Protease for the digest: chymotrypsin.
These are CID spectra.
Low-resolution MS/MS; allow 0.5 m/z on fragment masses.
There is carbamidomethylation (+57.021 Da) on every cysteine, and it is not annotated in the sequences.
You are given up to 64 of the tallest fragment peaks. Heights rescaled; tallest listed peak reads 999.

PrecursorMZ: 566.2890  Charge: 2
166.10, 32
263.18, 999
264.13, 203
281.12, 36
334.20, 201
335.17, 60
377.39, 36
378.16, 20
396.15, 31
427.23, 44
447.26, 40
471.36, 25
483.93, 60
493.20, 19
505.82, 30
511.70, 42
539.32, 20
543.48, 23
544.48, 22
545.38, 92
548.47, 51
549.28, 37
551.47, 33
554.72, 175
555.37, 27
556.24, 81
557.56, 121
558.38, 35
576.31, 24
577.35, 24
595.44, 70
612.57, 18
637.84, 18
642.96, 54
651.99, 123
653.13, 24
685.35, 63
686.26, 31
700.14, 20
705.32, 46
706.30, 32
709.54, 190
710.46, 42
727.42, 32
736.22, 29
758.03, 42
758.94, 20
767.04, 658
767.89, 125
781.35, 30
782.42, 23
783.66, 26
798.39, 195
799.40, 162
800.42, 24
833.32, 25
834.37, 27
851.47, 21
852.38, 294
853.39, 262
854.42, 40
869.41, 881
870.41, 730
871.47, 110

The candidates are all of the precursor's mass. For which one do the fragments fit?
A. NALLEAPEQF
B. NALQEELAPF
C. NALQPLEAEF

B, sequence NALQEELAPF. b and y ions with a match: 4 for A, 12 for B and 5 for C.

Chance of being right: 99%
Annotated peaks: 166.10 (y1), 263.18 (y2), 281.12 (b3-H2O), 334.20 (y3), 427.23 (b4), 447.26 (y4), 539.32 (b5-NH3), 556.24 (b5), 557.56 (precursor-H2O^2), 576.31 (y5), 685.35 (b6), 686.26 (b6+i), 705.32 (y6), 781.35 (b7-NH3), 798.39 (b7), 833.32 (y7), 851.47 (b8-H2O), 852.38 (b8-NH3), 869.41 (b8)